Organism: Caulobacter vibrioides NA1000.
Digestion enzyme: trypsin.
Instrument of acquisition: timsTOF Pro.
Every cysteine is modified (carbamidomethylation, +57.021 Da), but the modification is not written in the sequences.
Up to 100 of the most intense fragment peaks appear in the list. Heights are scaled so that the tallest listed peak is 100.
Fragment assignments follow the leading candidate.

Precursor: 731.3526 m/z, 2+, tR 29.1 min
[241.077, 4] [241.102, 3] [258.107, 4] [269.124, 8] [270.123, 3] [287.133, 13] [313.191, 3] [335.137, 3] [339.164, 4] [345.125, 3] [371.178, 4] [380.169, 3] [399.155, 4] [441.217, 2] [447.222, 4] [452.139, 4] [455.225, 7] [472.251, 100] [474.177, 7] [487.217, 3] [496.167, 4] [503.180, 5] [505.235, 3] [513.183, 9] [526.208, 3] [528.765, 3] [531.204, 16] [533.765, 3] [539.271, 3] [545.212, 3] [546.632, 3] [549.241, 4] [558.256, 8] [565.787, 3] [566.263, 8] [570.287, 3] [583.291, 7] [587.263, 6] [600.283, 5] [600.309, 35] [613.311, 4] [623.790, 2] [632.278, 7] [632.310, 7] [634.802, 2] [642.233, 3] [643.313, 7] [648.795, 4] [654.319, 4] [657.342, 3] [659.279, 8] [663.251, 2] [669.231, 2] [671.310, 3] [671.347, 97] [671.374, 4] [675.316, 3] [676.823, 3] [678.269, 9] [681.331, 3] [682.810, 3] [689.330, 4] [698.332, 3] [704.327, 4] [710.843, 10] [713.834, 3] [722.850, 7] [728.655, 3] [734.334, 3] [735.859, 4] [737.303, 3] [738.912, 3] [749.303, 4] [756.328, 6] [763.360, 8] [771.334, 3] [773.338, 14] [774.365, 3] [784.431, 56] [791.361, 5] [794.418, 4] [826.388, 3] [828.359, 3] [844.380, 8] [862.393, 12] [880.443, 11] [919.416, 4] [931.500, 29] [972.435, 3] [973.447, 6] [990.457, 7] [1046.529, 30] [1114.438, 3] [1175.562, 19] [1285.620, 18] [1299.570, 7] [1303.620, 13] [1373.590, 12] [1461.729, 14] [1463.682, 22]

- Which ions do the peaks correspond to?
  y4 472.25
y5 +Q 600.31
y6 +A 671.35
y7 +L 784.43
y8 +F 931.50
y9 +D 1046.53
y10 +E 1175.56
y11 +Q 1303.62
b3 +GTQ 287.13
b5 +ED 531.20
b6 +F 678.27
b7 +L 791.36
b8 +A 862.39
b9 +Q 990.46
y4-NH3 455.23
y5-NH3 583.29
y6-NH3 654.32
y11-H2O 1285.62
y11-H2O++ 643.31
b3-H2O 269.12
b4-NH3 399.16
b7-H2O 773.34
b8-H2O 844.38
b9-H2O 972.44
a7 763.36
internal QE 258.11
internal DFLA 447.22

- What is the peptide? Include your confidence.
  GTQEDFLAQPAER
Confidence in the match: 99%

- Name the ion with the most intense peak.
  m/z: 472.251 | Ion: y4 | Description: the last 4 residues (PAER), charge 1+

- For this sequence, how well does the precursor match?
  The m/z should be 731.3521 in theory, so the error is +0.7 ppm.